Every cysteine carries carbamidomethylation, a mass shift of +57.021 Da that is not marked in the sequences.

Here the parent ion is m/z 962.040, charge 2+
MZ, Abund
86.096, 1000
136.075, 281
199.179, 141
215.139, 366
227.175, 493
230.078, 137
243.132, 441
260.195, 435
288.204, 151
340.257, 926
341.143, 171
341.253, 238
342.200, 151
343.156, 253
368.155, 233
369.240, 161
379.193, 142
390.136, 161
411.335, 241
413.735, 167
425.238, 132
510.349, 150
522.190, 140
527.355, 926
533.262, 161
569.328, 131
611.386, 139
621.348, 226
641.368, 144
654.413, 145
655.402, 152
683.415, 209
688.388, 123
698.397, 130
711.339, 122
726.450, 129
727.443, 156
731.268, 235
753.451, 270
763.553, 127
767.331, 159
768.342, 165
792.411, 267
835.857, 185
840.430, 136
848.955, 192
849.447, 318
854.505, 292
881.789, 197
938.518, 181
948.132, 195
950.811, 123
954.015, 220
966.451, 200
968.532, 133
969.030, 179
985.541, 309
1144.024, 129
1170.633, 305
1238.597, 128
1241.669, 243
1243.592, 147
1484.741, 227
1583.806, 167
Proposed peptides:
#1 LLLVGDAAGQMQAQGPIIK, probability 99%
Modified residues: none
Formula: C85H147N23O25S
Cleavages seen: 12 of 18
Source protein: Flavin-dependent dehydrogenase (ydiS, I3R859)
Location: 307-325
Organism: Haloferax mediterranei
Measured neutral mass: 1922.065 Da
Residues the ladder does not order: G5-D6, G9-Q10, G15-I17, I18-K19
Ions assigned: y2 (260.195) | y5 (527.355) | y6 (655.402) | y7 (726.450) | y8 (854.505) | y9 (985.541) | y11 (1170.633) | y12 (1241.669) | y12(2+) (621.348) | y15 (1484.741) | y16 (1583.806) | y16(2+) (792.411) | y17(2+) (848.955) | b2 (227.175) | b3 (340.257) | b6 (611.386) | b8 (753.451) | b10 (938.518) | y9-17 (968.532) | y17-17(2+) (840.430) | a2 (199.179) | imm(L/I) (86.096)

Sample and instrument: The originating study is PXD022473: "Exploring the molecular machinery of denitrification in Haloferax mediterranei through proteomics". Sample species: Haloferax mediterranei ATCC 33500. Sample conditions: strain: R-4 (ATCC 33500); material: membrane fraction (detergent micelles); genotype: wild type; treatment: anaerobic with 50 mM nitrate (denitrifying); time: 6 days anaerobic incubation; medium: 20% salt water with 0.5% yeast extract; extract: Triton X-100 solubilised membrane proteins; method: reversed-phase peptide LC, positive ESI QTOF, Auto MS/MS. The digest was prepared with trypsin. Fragmentation | CID.